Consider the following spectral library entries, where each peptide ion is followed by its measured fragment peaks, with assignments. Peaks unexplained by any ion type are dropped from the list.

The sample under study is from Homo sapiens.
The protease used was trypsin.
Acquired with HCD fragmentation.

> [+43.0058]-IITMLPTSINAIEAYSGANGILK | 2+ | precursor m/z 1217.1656
129.102   85 = a1
130.086   36 = y1-17
136.076   38 = imm. Y
147.113   62 = y1
157.097   117 = b1
173.129   14 = SI-28 internal
197.129   38 = IT-18 internal
201.123   13 = SI internal
215.139   17 = IT internal
227.176   15 = IL internal
228.134   13 = IN internal
233.096   40 = TM internal
243.133   14 = IE internal
260.198   58 = y2
270.181   167 = b2
328.170   39 = ITM-18 internal
346.179   38 = ITM internal
353.218   999 = b3-18
371.229   369 = b3
399.224   30 = LPTS internal
430.303   40 = y4
459.262   17 = ITML internal
484.259   721 = b4-18
502.270   250 = b4
544.346   39 = y5
584.301   55 = PTSINA internal
615.356   109 = b5
672.406   60 = y7
759.437   128 = y8
795.430   16 = b7-18
909.982   71 = y18^2
922.503   99 = y9
966.532   18 = y19^2
993.541   84 = y10
1122.574   123 = y11
1198.632   46 = b11
1235.683   60 = y12
1403.718   14 = y14-17
1420.741   97 = y14
1801.900   20 = b17-17
1818.963   172 = b17
Confidence in the match: 99%

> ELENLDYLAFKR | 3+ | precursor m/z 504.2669
102.055   542 = a1
120.081   243 = imm. F
136.076   497 = imm. Y
175.119   304 = y1
201.123   193 = LD-28 internal
215.139   844 = a2
216.098   37 = EN-28 internal
225.123   284 = b2-18
226.082   158 = EN-18 internal
229.118   103 = LD internal
243.134   145 = b2
244.093   286 = EN internal
251.102   166 = DY-28 internal
261.163   78 = y4^2
279.098   101 = DY internal
303.214   91 = y2
317.705   125 = y5^2
339.166   107 = LEN-18 internal
343.161   90 = NLD internal
354.166   71 = b3-18
357.178   34 = LEN internal
392.181   59 = LDY internal
399.237   400 = y6^2
450.282   320 = y3
456.750   443 = y7^2
468.210   61 = b4-18
472.202   41 = ENLD internal
513.292   309 = y8^2
521.319   999 = y4
561.800   120 = y9-17^2
570.314   275 = y9^2
581.293   44 = b5-18
625.829   338 = y10-18^2
634.403   618 = y5
634.836   178 = y10^2
797.467   488 = y6
912.495   741 = y7
1025.577   148 = y8
Confidence in the match: 99%